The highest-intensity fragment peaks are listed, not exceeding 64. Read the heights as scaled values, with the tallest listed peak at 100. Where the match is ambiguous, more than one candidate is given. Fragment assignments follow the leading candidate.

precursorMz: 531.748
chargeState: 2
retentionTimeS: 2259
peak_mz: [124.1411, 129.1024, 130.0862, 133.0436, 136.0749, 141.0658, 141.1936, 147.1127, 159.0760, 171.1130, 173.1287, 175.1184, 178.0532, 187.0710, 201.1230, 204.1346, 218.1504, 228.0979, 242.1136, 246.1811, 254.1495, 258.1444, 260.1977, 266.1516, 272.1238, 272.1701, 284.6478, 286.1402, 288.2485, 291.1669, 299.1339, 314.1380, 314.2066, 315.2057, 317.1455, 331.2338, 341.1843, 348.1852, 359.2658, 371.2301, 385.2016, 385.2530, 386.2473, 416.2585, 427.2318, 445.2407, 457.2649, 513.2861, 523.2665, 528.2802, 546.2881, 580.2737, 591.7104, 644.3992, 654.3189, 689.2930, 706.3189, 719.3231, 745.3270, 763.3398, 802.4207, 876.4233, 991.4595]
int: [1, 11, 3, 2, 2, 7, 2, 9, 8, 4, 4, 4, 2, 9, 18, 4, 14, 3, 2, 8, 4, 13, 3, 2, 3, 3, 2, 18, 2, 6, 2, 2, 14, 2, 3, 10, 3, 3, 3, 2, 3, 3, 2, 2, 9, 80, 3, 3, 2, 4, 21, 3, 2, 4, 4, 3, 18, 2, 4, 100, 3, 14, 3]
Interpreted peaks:
m/z 147.1127: y1
m/z 204.1346: y2
m/z 291.1669: y3
m/z 348.1852: y4
m/z 445.2407: y5
m/z 546.2881: y6
m/z 706.3189: y7
m/z 763.3398: y8
m/z 876.4233: y9
m/z 991.4595: y10
m/z 187.0710: b2
m/z 129.1024: y1-H2O
m/z 130.0862: y1-NH3
m/z 427.2318: y5-H2O
m/z 528.2802: y6-H2O
m/z 689.2930: y7-NH3
m/z 745.3270: y8-H2O
m/z 159.0760: a2
m/z 171.1130: internal-IG
m/z 242.1136: internal-PGS
m/z 286.1402: internal-DIG
m/z 299.1339: internal-PGSG
m/z 133.0436: imm C(cam)
Candidates:
1) ADIGC[+57.0215]TPGSGK [99%]
Modifications: carbamidomethylation on C5
Chemical formula: C42H71N13O17S
Calculated monoisotopic mass: 1061.4812 Da
From protein: Complement C3 (C3, P01024)
Protein positions: 623-633
Precursor neutral mass: 1061.481 Da
Residues the ladder does not order: none

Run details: Sample origin: Homo sapiens. Recorded for this sample: strain: HEK293T; material: cells; genotype: 3x-FLAG empty vector; treatment: anti-FLAG pull-down; extract: anti-FLAG immunoprecipitation. Proteolysis: trypsin. These are HCD spectra acquired on Orbitrap Fusion.